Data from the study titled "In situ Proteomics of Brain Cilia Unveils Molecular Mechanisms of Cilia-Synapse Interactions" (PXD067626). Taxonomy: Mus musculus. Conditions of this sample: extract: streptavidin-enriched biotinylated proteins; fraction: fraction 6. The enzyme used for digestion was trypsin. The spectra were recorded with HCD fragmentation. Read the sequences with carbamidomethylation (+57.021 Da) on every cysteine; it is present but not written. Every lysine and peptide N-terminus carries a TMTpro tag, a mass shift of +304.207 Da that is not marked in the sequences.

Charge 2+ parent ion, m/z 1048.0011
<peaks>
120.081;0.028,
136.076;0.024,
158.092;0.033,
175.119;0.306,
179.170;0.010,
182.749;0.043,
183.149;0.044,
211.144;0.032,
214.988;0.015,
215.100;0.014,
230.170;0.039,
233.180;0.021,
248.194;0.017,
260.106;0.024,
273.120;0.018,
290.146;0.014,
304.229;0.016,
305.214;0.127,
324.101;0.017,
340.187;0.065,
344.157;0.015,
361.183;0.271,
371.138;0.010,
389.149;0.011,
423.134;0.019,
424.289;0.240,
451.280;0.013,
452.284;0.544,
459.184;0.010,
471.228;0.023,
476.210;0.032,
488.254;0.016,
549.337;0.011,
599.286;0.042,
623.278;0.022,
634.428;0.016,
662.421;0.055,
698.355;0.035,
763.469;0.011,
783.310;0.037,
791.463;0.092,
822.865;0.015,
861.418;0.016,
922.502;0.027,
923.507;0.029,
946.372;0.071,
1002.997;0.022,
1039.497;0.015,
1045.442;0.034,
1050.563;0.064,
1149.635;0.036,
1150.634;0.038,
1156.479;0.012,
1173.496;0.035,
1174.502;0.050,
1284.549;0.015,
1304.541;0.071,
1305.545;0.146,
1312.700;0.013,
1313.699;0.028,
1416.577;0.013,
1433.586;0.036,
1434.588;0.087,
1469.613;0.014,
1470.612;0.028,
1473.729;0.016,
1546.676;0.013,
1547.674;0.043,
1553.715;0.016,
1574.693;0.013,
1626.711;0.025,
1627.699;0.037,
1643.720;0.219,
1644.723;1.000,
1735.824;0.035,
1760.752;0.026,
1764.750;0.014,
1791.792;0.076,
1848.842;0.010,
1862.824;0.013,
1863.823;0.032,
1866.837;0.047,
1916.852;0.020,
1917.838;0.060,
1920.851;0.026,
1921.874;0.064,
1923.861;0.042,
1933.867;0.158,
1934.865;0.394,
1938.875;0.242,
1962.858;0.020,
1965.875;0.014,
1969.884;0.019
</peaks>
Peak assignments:
120.081 imm(F)
136.076 imm(Y)
158.092 y1-NH3
175.119 y1
183.149 int PL-CO
211.144 int PL
260.106 int MQ
273.120 y2-NH3
290.146 y2
305.214 intact tag
324.101 int YC
340.187 int PLE
344.157 y3-NH3
361.183 y3
371.138 int EMQ-H2O
389.149 int EMQ
423.134 int CFD
424.289 a1
452.284 b1
459.184 y4-NH3
471.228 int PLEM
476.210 y4
549.337 b2
599.286 int PLEMQ
623.278 y5
634.428 a3
662.421 b3
698.355 int PLEMQV
763.469 a4
783.310 y6
791.463 b4
922.502 b5
923.507 b5 iso1
946.372 y7
1039.497 prec-NH3++
1045.442 y8
1050.563 b6
1149.635 b7
1150.634 b7 iso1
1156.479 y9-NH3
1173.496 y9
1174.502 y9 iso1
1304.541 y10
1312.700 b8
1433.586 y11
1546.676 y12
1643.720 y13
Best candidate: FPLEMQVYCFDADR, very strong
Modified residues: only the fixed ones
Molecular formula: C88[13C]7H140N20[15N]2O27S2
Theoretical neutral mass: 2093.9875 Da
Mass error: +0.1 ppm
Cleavages seen: 13 of 13
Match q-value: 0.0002
Organism: Mus musculus
Order not shown by the fragments: none